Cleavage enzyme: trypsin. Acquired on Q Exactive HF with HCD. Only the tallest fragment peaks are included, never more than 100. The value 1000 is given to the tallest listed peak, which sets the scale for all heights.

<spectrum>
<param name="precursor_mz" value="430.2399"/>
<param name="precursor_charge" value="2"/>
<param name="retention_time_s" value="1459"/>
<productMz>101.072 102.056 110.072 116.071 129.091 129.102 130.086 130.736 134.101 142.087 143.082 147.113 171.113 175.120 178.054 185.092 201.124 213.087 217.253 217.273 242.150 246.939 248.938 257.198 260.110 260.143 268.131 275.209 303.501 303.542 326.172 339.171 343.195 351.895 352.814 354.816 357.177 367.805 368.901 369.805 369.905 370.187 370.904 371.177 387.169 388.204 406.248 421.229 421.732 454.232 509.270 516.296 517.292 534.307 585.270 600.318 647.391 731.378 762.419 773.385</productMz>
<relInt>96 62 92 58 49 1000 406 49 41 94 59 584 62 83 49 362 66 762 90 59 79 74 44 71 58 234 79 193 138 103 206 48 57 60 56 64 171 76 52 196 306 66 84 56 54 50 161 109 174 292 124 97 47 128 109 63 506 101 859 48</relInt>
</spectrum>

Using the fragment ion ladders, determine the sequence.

The precursor has m/z 430.2399 and charge 2+, which gives a neutral mass of 858.465 Da.

Start at 19.018 (water plus a proton) and follow the y series from the C-terminus:
y1 147.113: +128.095 = K
y2 275.209: +128.096 = K
y3 406.248: +131.039 = M
y4 534.307: +128.059 = Q
y5 647.391: +113.084 = L/I
y6 762.419: +115.028 = D
Remaining mass between the last y ion and MH+: 97.05 = P

For the b series, read from the N-terminus and start from a proton (1.007):
b2 213.087: +212.080 = possibly D + P (order not shown)
b3 326.172: +113.085 = L/I
b4 454.232: +128.060 = Q
b5 585.270: +131.038 = M
From the final b ion to the whole peptide (MH+ minus water): 256.19 = tentatively K + K

The match is PDLQMKK (calculated mass 858.463 Da). Telling L from I takes more than these masses.

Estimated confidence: 99%
Interpreted peaks: 101.072 immonium Q, 129.102 y1-H2O, 130.086 y1-NH3, 147.113 y1, 185.092 a2, 213.087 b2, 242.150 int(LQ), 257.198 y2-H2O, 260.143 int(MK), 275.209 y2, 326.172 b3, 357.177 int(DLQ), 388.204 int(QMK), 406.248 y3, 454.232 b4, 516.296 y4-H2O, 534.307 y4, 585.270 b5, 647.391 y5, 762.419 y6